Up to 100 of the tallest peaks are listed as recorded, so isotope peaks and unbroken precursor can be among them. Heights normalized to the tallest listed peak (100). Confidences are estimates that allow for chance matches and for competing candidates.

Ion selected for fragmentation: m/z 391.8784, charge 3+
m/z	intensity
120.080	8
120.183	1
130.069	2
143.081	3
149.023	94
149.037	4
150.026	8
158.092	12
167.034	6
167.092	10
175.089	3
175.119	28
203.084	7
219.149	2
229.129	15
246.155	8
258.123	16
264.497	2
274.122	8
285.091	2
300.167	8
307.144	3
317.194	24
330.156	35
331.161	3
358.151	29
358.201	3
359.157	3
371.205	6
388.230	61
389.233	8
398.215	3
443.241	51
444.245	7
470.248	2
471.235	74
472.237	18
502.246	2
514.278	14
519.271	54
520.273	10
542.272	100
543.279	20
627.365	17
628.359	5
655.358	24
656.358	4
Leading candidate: H(cam)YIAIMAAAR
Probability correct: 35%
Competing matches: (cam)-HYIAIMAAAR - 35%
The site of the modification is ambiguous.
Explained peaks (first sequence): 542.272 b4 | 471.235 b3 | 388.230 y4 | 519.271 y5 | 443.241 a3 | 330.156 a2 | 358.151 b2 | 175.119 y1 | 655.358 b5 | 317.194 y3 | 543.279 b4 13C | 472.237 b3 13C | 627.365 a5 | 229.129 y2-17 | 514.278 a4 | 158.092 y1-17 | 520.273 y5 13C | 167.092 a1 | 274.122 int(MAA) | 246.155 y2 | 300.167 y3-17 | 389.233 y4 13C | 444.245 a3 13C | 203.084 int(MA) | 371.205 y4-17 | 656.358 b5 13C | 143.081 int(AA) | 359.157 b2 13C | 175.089 int(MA-28) | 331.161 a2 13C | 502.246 y5-17

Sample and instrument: The origin of the sample is Homo sapiens. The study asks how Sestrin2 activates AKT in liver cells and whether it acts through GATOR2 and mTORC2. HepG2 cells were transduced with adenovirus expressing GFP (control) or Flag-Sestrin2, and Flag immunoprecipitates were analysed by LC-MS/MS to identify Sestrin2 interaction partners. Recorded for this sample: strain: HepG2; material: cell lysate; extract: anti-Flag pull-down; time: 24 h after adenovirus. Protease used: trypsin. Instrument and fragmentation method: Orbitrap Fusion, HCD.